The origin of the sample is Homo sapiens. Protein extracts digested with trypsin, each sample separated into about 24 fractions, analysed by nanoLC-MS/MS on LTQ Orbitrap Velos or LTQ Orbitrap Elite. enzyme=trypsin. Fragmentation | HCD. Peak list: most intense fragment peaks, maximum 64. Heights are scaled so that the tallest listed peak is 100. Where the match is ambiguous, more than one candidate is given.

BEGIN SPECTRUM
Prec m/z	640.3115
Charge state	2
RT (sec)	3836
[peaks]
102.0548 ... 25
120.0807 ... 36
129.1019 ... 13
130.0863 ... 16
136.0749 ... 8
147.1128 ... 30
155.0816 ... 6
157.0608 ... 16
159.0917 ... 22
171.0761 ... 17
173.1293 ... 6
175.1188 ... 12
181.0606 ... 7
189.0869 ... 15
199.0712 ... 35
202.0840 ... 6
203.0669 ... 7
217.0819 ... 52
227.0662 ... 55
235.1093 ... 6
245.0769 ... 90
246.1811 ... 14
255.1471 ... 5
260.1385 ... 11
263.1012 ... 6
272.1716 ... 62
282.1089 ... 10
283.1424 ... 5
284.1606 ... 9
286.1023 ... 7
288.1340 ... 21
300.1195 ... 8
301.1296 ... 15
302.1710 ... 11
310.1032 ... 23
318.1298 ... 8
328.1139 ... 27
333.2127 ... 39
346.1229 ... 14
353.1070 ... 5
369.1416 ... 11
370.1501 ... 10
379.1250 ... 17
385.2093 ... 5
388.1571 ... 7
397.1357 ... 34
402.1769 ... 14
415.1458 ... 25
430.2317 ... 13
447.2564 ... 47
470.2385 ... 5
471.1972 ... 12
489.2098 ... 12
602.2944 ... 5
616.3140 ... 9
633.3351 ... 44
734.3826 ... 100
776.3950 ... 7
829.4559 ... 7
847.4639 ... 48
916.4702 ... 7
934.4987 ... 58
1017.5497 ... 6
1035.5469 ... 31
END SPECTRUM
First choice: [Acetyl]-SDTSLTWNSVK 0.99
Modifications: acetylation on the N-terminus
Cleavages seen: 9 of 10
Protein: Lactotransferrin (LTF, P02788)
Protein positions: 463-473
Observed mass: 1278.608 Da
Peak annotations: y1 at 147.1128; y2 at 246.1811; y3 at 333.2127; y4 at 447.2564; y5 at 633.3351; y6 at 734.3826; y7 at 847.4639; y8 at 934.4987; y9 at 1035.5469; b2 at 245.0769; b3 at 346.1229; y1-H2O at 129.1019; y1-NH3 at 130.0863; y4-NH3 at 430.2317; y5-NH3 at 616.3140; y7-H2O at 829.4559; b2-H2O at 227.0662; b3-H2O at 328.1139; b4-H2O at 415.1458; a1 at 102.0548; a2 at 217.0819; a3 at 318.1298; internal TS-H2O at 171.0761; internal TS at 189.0869; internal NS at 202.0840; internal TW-CO at 260.1385; internal TSL-H2O at 284.1606; internal TW at 288.1340; internal WN at 301.1296; internal TSL at 302.1710; internal TWN at 402.1769; internal TWNS at 489.2098; W immonium at 159.0917